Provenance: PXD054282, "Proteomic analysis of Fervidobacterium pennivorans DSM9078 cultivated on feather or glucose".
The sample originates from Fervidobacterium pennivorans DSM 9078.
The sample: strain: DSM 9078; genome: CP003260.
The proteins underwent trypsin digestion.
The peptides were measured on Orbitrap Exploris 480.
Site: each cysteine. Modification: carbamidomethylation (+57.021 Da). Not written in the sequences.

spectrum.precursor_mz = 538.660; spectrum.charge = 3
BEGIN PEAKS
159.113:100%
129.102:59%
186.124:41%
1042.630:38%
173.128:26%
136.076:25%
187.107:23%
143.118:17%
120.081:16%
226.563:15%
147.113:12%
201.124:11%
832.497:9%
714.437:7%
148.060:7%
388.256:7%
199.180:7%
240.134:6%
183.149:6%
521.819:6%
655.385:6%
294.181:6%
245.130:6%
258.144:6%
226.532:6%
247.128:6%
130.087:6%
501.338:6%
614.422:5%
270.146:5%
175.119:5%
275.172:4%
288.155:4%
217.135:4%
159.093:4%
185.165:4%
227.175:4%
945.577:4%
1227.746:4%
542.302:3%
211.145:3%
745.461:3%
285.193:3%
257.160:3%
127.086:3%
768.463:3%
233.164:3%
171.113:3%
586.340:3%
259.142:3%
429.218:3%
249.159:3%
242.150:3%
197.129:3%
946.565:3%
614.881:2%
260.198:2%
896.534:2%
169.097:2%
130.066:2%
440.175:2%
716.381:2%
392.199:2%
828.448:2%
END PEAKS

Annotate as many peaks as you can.
147.113 [y1 +K]; 275.172 [y2 +Q]; 388.256 [y3 +L]; 501.338 [y4 +L]; 614.422 [y5 +L]; 745.461 [y6 +M]; 832.497 [y7 +S]; 945.577 [y8 +L]; 1042.630 [y9 +P]; 521.819 [y9^2+]; 1227.746 [y11 +GK]; 714.437 [y13^2+ +TV]; 187.107 [b2 +SV]; 288.155 [b3 +T]; 129.102 [y1-18]; 130.087 [y1-17]; 257.160 [y2-18]; 258.144 [y2-17]; 169.097 [b2-18]; 270.146 [b3-18]; 159.113 [a2]; 173.128 [internal-VT-28]; 183.149 [internal-PL-28]; 186.124 [internal-GK]; 199.180 [internal-LL-28]; 201.124 [internal-VT]; 211.145 [internal-PL]; 217.135 [internal-ML-28]; 227.175 [internal-LL]; 242.150 [internal-LQ]; 245.130 [internal-ML]; 285.193 [internal-VGK]; 429.218 [internal-PLSM]; 542.302 [internal-PLSML]; 655.385 [internal-PLSMLL]

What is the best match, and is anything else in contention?
SVTVGKPLSMLLLQK
Est. probability: 99%
Runners-up: n/a

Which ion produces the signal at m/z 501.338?
At m/z 501.338 the ion is y4, which denotes the last 4 residues (LLQK), charge 1+.

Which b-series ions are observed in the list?
b2 and b3.

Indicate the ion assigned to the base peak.
Peak at m/z 159.113, assigned a2: the first 2 residues (SV), charge 1+, minus CO.